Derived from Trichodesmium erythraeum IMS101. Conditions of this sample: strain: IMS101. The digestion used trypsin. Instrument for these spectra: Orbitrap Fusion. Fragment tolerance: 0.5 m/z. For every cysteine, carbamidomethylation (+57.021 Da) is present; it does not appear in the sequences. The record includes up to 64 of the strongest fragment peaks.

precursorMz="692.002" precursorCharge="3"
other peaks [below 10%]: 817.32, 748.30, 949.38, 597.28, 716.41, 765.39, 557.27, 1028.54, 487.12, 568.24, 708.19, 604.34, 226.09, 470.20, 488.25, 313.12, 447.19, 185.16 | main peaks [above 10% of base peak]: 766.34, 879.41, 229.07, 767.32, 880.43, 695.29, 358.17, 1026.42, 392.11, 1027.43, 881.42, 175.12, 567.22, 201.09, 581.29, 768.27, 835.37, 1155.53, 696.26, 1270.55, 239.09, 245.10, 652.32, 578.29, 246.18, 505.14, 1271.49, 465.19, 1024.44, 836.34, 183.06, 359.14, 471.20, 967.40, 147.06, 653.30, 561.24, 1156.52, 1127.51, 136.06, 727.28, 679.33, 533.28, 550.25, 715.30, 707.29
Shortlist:
#1 HTPEIEQICSNLAGYDVK, probability 99%
Modifications: only the fixed ones; Chemical formula: C89H140N24O31S; Explained intensity: 29%; Bonds covered: 11 of 17; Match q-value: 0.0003; Source protein: N-acetyl-gamma-glutamyl-phosphate reductase (argC, Q110V5); Residues: 216-233; Precursor neutral mass: 2072.984 Da
Assigned peaks:
- 879.41: y(8)
- 229.07: y(2)-17
- 880.43: y(8) isotope
- 581.29: y(5)
- 835.37: b(7)
- 239.09: b(2)
- 652.32: y(6)
- 578.29: b(5)
- 246.18: y(2)
- 465.19: b(4)
- 147.06: y(1)
- 136.06: imm Y
- 679.33: a(6)
- 550.25: a(5)
- 707.29: b(6)
- 765.39: y(7)
- 447.19: b(4)-18